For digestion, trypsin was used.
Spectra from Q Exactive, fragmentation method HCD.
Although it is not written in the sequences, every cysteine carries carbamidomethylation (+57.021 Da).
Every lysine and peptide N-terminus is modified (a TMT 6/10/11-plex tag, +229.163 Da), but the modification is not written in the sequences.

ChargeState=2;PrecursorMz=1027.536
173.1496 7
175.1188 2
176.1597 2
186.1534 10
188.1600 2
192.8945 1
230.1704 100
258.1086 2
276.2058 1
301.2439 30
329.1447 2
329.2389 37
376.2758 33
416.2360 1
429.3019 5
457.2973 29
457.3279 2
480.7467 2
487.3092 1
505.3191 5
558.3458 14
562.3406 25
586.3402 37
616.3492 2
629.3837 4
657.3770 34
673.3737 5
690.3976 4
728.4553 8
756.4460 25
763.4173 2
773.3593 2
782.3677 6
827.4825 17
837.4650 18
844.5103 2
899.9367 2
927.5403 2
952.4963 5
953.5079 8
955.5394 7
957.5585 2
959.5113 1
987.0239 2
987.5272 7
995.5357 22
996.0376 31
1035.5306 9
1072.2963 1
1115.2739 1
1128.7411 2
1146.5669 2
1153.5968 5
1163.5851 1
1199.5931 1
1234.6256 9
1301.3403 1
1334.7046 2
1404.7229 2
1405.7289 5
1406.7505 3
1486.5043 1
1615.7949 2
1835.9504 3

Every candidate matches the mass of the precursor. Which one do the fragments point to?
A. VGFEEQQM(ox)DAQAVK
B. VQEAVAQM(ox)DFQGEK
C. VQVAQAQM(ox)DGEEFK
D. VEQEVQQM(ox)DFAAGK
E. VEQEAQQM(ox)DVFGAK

Pick B, VQEAVAQM(ox)DFQGEK. The matched b and y ions number 2 for A, 13 for B, 3 for C, 4 for D and 3 for E.

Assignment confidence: 0.99
Assigned peaks:
230.1704  whole tag
258.1086  internal QE
301.2439  a1
329.1447  internal QEA
329.2389  b1
376.2758  y1
429.3019  a2
457.2973  b2
487.3092  y2-H2O
505.3191  y2
558.3458  a3
562.3406  y3
586.3402  b3
629.3837  a4
657.3770  b4
673.3737  y4-NH3
690.3976  y4
728.4553  a5
756.4460  b5
827.4825  b6
837.4650  y5
927.5403  a7
952.4963  y6
955.5394  b7
995.5357  parent-CH4SO++
996.0376  parent-CH4SO++ isotope
1035.5306  y7-CH4SO
1163.5851  y8-CH4SO
1199.5931  b9-H2O
1234.6256  y9-CH4SO